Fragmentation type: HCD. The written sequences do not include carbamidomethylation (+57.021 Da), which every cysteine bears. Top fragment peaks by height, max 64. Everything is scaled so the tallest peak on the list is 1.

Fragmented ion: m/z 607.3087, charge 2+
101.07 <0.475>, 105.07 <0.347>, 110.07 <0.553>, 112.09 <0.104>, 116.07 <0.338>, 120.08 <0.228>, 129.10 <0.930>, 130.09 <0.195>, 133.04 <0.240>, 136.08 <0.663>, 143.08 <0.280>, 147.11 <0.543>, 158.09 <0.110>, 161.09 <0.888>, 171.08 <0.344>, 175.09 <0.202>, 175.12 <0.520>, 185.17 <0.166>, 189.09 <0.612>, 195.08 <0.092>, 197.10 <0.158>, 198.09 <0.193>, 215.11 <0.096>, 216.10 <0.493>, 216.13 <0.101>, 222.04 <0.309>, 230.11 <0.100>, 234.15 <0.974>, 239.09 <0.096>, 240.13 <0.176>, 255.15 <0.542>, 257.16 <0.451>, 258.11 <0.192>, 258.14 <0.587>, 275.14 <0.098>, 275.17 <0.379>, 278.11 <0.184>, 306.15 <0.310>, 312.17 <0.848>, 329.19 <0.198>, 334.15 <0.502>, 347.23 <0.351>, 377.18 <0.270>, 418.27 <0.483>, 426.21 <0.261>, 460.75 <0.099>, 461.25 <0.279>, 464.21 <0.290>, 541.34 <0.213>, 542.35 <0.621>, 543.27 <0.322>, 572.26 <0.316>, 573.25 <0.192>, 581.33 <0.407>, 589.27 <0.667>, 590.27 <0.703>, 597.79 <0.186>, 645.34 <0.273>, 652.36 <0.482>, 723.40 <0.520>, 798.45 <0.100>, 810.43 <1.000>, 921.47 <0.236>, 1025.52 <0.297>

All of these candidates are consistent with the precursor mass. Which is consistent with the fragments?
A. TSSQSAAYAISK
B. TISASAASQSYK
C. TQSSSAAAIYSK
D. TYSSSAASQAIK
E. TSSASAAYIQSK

A, namely TSSQSAAYAISK. The matched b and y ions number 10 for A, 1 for B, 7 for C, 1 for D and 4 for E.

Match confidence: 0.99
Fragment annotation:
mz,ion
101.07,immonium Q
129.10,y1-H2O+
130.09,y1-NH3+
136.08,immonium Y
147.11,y1+
161.09,a2+
171.08,b2-H2O+
189.09,b2+
216.13,y2-H2O+
230.11,SAA internal
234.15,y2+
258.11,b3-H2O+
347.23,y3+
377.18,AAYA internal
418.27,y4+
460.75,y9-H2O++
581.33,y5+
652.36,y6+
723.40,y7+
810.43,y8+
921.47,y9-NH3+
1025.52,y10+